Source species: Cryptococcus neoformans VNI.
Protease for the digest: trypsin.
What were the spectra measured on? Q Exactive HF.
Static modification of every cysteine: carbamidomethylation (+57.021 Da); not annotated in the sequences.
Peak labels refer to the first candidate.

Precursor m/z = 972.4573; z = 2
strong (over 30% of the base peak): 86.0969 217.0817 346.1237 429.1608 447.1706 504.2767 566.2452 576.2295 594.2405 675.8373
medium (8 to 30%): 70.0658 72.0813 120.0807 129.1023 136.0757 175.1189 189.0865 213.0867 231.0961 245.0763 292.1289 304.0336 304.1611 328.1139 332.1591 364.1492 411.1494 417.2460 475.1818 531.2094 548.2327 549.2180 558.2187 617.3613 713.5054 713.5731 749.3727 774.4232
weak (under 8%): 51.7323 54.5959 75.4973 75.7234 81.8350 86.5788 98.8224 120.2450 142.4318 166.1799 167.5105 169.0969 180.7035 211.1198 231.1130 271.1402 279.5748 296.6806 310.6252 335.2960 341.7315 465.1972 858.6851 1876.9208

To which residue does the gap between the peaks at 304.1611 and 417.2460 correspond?
Taking the difference yields 113.0849, in agreement with leucine or isoleucine (L/I), residue mass 113.0841.

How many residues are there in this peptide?
17 residues.

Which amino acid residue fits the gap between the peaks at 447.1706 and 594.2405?
The step is 147.0699; phenylalanine (F) has residue mass 147.0684 and matches it.

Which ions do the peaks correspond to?
175.12: y1, 304.16: y2, 417.25: y3, 504.28: y4, 617.36: y5, 675.84: y12^2+, 749.37: y13^2+, 217.08: b2, 346.12: b3, 447.17: b4, 594.24: b5, 328.11: b3-H2O, 429.16: b4-H2O, 576.23: b5-H2O, 189.09: a2, 566.25: a5, 169.10: PA internal, 213.09: ET-H2O internal, 231.10: ET internal, 245.08: DE internal, 70.07: immonium P, 72.08: immonium V, 86.10: immonium L/I, 120.08: immonium F

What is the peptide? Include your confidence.
TDETFPAGFM[Oxidation]DVISIER
Certainty: secure, 99%

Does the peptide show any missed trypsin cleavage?
No site was missed.

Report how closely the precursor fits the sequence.
Calculation gives m/z 972.4564, hence an error of +0.9 ppm.

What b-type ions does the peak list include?
b2, b3, b4 and b5.